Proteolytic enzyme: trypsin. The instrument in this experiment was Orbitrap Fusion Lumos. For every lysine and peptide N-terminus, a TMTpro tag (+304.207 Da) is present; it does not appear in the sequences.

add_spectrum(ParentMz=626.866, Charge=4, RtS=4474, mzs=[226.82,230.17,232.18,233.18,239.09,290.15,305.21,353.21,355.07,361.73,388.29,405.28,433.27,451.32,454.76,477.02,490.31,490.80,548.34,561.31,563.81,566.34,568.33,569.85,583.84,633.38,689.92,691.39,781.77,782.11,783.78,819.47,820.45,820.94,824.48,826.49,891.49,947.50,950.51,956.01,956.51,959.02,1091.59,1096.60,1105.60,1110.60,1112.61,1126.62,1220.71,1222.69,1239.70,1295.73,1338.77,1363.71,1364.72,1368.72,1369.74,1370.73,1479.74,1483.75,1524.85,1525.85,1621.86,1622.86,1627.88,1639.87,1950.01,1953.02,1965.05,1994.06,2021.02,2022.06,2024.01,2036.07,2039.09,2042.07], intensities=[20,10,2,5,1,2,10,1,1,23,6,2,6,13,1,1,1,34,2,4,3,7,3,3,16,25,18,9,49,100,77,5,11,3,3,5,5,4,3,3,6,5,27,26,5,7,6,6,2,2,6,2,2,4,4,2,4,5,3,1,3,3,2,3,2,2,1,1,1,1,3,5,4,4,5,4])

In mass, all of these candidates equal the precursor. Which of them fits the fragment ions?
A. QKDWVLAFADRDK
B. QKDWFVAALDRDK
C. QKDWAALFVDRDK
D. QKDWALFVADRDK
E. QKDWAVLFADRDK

Candidate A.

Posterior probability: 0.99
Marked peaks: whole tag = 305.21; y(3)-NH3^2+ = 353.21; y(3)^2+ = 361.73; a(1) = 405.28; b(1) = 433.27; y(1) = 451.32; y(5)^2+ = 454.76; b(3)^2+ = 490.80; y(2)-H2O = 548.34; y(7)^2+ = 563.81; y(2) = 566.34; b(4)^2+ = 583.84; b(5)^2+ = 633.38; b(6)^2+ = 689.92; y(4)-H2O = 819.47; y(5)-NH3 = 891.49; y(7) = 1126.62; y(8) = 1239.70; y(9) = 1338.77; y(10) = 1524.85; y(10) M+1 = 1525.85; y(11)-H2O = 1621.86; y(11)-NH3 = 1622.86; y(11) = 1639.87